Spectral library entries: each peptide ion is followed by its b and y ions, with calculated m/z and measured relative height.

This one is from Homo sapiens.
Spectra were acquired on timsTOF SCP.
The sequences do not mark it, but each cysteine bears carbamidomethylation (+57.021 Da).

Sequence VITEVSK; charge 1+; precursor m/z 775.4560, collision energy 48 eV
213.160	490	b2
234.145	563	y2
314.207	823	b3
333.213	757	y3
443.250	999	b4
462.256	448	y4
542.318	497	b5
563.304	623	y5
629.350	279	b6
676.388	563	y6

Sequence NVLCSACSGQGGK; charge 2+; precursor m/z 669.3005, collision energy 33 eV
327.203	428	b3
389.214	68	y4
446.236	706	y5
487.233	398	b4
533.268	556	y6
574.265	586	b5
645.302	541	b6
693.298	999	y7
764.336	443	y8
851.368	593	y9
1011.398	300	y10
1124.482	398	y11
1134.467	759	b11

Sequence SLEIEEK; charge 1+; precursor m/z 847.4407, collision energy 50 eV
201.123	349	b2
330.166	447	b3
405.198	383	y3
518.282	999	y4
572.293	563	b5
647.325	453	y5
701.335	360	b6
760.409	244	y6

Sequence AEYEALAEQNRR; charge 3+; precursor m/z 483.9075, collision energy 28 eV
201.087	145	b2
287.164	278	y4^2
364.150	211	b3
387.204	334	y6^2
443.746	380	y7^2
445.263	85	y3
479.265	621	y8^2
543.786	754	y9^2
573.322	165	y4
625.318	999	y10^2
689.839	209	y11^2
702.364	148	y5
773.401	128	y6
886.485	130	y7

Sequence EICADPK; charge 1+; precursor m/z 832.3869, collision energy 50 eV
243.134	477	b2
244.166	772	y2
359.193	272	y3
403.165	999	b3
430.230	462	y4
474.202	568	b4
589.229	447	b5
590.260	590	y5
703.344	507	y6

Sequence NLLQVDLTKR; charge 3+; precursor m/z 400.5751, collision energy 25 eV
228.134	295	b2
316.690	345	y5^2
341.218	74	b3
366.224	380	y6^2
404.262	229	y3
430.253	264	y7^2
486.795	239	y8^2
517.346	313	y4
543.338	352	y9^2
632.373	999	y5
731.441	580	y6
859.500	292	y7

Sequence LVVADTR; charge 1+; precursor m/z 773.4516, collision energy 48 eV
276.167	959	y2
312.228	527	b3
383.265	598	b4
391.194	724	y3
462.231	448	y4
498.292	425	b5
561.299	999	y5
660.367	614	y6

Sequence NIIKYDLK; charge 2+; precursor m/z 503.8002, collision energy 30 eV
228.134	396	b2
260.197	791	y2
341.218	540	b3
375.224	592	y3
469.313	474	b4
538.287	901	y4
632.377	200	b5
666.382	964	y5
747.404	764	b6
779.466	999	y6
860.488	176	b7

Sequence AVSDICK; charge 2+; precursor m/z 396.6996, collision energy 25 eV
307.143	637	y2
420.228	666	y3
535.254	999	y4
622.286	977	y5
721.355	268	y6

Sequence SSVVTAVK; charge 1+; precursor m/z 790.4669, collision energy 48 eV
246.181	516	y2
274.140	324	b3
317.218	412	y3
373.208	439	b4
418.266	999	y4
474.256	434	b5
517.334	209	y5
545.293	461	b6
616.403	379	y6
644.361	445	b7

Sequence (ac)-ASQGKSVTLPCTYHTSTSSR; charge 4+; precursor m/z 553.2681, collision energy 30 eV
262.151	283	y2
388.188	168	y7^2
450.231	185	y4
457.751	187	b9^2
469.720	159	y8^2
506.277	123	b10^2
520.244	155	y9^2
537.263	106	y5
600.259	181	y10^2
638.310	434	y6
648.786	999	y11^2
700.362	151	b7
705.328	176	y12^2
755.851	264	y13^2
775.369	372	y7
801.410	138	b8
914.494	98	b9
938.433	404	y8
1039.480	145	y9
1199.511	72	y10
1296.564	45	y11

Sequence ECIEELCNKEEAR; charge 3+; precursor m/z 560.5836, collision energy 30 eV
246.156	420	y2
290.081	328	b2
373.693	642	y6^2
453.709	507	y7^2
504.241	497	y4
510.251	560	y8^2
574.772	825	y9^2
632.336	203	y5
639.293	999	y10^2
695.835	352	y11^2
746.379	579	y6
774.334	203	b6
906.410	545	y7
1148.536	116	y9
1277.579	217	y10